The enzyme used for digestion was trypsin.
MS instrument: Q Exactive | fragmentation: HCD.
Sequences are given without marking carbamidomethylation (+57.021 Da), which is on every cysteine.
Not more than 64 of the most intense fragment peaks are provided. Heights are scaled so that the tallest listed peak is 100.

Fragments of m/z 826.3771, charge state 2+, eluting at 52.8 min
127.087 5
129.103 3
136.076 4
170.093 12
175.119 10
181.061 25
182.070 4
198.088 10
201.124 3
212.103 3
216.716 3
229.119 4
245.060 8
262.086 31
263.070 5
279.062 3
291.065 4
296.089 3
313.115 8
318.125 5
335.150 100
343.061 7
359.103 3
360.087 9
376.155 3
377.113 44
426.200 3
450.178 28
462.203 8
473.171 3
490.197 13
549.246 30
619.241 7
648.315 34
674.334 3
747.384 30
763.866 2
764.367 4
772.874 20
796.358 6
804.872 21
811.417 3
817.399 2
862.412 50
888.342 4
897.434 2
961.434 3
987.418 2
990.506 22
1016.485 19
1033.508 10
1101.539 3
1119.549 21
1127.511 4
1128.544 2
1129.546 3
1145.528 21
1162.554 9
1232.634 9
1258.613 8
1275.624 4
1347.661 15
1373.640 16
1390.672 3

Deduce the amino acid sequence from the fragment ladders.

The precursor's neutral mass is 1650.740 Da, given m/z 826.3771 and charge 2+.

y series, C-terminal end first, starting from the mass of water plus a proton (19.018):
y1 175.119: +156.101 = R
y2 335.150: +160.031 = C(+57.02)
y3 450.178: +115.028 = D
y4 549.246: +99.068 = V
y5 648.315: +99.069 = V
y6 747.384: +99.069 = V
y7 862.412: +115.028 = D
y8 1033.508: +171.096 = K(+43.01)
y9 1162.554: +129.046 = E
y11 1390.672: +228.118 = a gap that could be D + L/I, or E + V
How far from the last y ion to MH+? 261.07 = a gap that could be C(+57.02) + T, or M(+15.99) + N

b ladder from the N-terminus, baseline proton = 1.007:
b2 262.086: +261.079 = a gap that could be C(+57.02) + T, or M(+15.99) + N
b3 377.113: +115.027 = D
b4 490.197: +113.084 = L/I
b5 619.241: +129.044 = E

So far the sequence reads [gap 261.079]DLEK(+43.01)DVVVDCR, with masses in place of the unread parts. Any L could be I.

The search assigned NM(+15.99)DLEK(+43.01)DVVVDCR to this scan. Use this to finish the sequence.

- NM(+15.99): calculated 261.078, observed 261.079
Calculated mass 1650.734 Da; observed 1650.740 Da.

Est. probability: 90%
Fragment ions: 175.119: y1, 198.088: b2-CH4SO, 201.124: int. DL-CO, 229.119: int. DL, 245.060: b2-NH3, 262.086: b2, 263.070: int. M(+15.99)D, 313.115: b3-CH4SO, 318.125: y2-NH3, 335.150: y2, 359.103: b3-H2O, 360.087: b3-NH3, 376.155: int. M(+15.99)DL, 377.113: b3, 426.200: b4-CH4SO, 450.178: y3, 462.203: a4, 473.171: b4-NH3, 490.197: b4, 549.246: y4, 619.241: b5, 648.315: y5, 747.384: y6, 862.412: y7, 888.342: b7-NH3, 987.418: b8-NH3, 1016.485: y8-NH3, 1033.508: y8, 1145.528: y9-NH3, 1162.554: y9, 1258.613: y10-NH3, 1373.640: y11-NH3, 1390.672: y11